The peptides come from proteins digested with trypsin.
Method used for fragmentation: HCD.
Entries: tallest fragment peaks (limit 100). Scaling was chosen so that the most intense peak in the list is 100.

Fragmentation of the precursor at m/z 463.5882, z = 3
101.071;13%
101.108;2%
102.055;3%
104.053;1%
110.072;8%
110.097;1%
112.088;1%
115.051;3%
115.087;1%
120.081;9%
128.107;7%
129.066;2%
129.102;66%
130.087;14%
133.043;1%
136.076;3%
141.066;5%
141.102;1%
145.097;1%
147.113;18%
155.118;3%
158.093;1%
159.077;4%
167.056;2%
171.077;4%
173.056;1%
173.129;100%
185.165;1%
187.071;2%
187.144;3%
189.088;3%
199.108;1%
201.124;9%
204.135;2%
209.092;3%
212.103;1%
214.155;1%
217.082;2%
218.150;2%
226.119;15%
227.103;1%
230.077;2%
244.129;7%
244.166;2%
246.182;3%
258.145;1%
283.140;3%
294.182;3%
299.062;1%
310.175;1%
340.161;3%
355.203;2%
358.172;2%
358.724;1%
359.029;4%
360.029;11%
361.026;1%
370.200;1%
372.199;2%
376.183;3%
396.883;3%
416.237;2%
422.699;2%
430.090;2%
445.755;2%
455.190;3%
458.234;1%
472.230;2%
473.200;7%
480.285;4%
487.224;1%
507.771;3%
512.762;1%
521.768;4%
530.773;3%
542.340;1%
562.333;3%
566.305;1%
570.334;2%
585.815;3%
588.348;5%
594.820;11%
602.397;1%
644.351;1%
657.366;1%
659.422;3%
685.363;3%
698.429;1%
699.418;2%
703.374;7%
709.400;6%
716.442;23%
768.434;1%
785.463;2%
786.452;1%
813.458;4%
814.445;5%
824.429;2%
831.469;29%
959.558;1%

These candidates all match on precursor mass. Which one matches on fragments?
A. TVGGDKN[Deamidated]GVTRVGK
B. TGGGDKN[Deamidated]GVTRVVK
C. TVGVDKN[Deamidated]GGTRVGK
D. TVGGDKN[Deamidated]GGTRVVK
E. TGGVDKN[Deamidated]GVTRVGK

Answer: D
Match counts for b and y ions: 14 for A, 6 for B, 7 for C, 16 for D and 11 for E.

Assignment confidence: 0.99
Interpreted peaks: y1 = 147.113; y2 = 246.182; y3++ = 173.129; y5 = 602.397; y6 = 659.422; y7 = 716.442; y7++ = 358.724; y8 = 831.469; y8++ = 416.237; y9 = 959.558; y9++ = 480.285; y11++ = 566.305; y12++ = 594.820; y12+++ = 396.883; y13++ = 644.351; b2 = 201.124; b3 = 258.145; y1-H2O = 129.102; y1-NH3 = 130.087; y7-H2O = 698.429; y7-NH3 = 699.418; y8-H2O = 813.458; y8-NH3 = 814.445; y12-H2O++ = 585.815; internal GG = 115.051; internal GT-H2O = 141.066; internal GT = 159.077; internal GD = 173.056; internal GGD = 230.077; internal DK = 244.129; internal GGDK = 358.172; internal GGTR = 372.199; immonium K = 101.108; immonium R-NH3 = 112.088